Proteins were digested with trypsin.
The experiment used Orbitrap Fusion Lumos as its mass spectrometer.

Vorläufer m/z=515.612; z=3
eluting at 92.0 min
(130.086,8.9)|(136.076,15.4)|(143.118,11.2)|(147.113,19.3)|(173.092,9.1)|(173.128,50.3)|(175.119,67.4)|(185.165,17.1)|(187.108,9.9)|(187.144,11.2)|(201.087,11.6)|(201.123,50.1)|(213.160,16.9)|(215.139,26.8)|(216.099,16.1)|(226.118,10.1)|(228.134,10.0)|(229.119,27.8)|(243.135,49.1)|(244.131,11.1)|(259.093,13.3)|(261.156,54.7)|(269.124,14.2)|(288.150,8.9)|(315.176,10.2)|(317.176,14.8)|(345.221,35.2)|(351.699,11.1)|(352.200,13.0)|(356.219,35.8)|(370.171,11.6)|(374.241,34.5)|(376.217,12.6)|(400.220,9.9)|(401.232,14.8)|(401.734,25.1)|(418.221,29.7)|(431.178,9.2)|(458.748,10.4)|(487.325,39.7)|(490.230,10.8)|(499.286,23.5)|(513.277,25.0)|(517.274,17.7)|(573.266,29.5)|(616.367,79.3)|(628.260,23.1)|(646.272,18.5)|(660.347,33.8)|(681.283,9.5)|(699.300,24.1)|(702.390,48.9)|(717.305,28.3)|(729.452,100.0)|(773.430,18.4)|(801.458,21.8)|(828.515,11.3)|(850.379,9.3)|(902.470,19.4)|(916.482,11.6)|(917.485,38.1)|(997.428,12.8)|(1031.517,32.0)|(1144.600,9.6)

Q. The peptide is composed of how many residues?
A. 14 residues.

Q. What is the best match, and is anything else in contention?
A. SQTAEEAVIELINK
Reliability: 99%

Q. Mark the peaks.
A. y1-NH3 (130.086); y1 (147.113); b2 (216.099); y2-NH3 (244.131); y2 (261.156); y6-H2O++ (356.219); b4-H2O (370.171); y3 (374.241); int. TAEE (431.178); y4 (487.325); y5 (616.367); b6-H2O (628.260); b6 (646.272); b7-H2O (699.300); b7 (717.305); y6 (729.452); y7 (828.515)

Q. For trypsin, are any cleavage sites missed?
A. Zero missed sites.

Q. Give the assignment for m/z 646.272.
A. The signal at m/z 646.272 corresponds to b6, namely the first 6 residues (SQTAEE), charge 1+.

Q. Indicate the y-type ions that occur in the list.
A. y1, y2, y3, y4, y5, y6 and y7.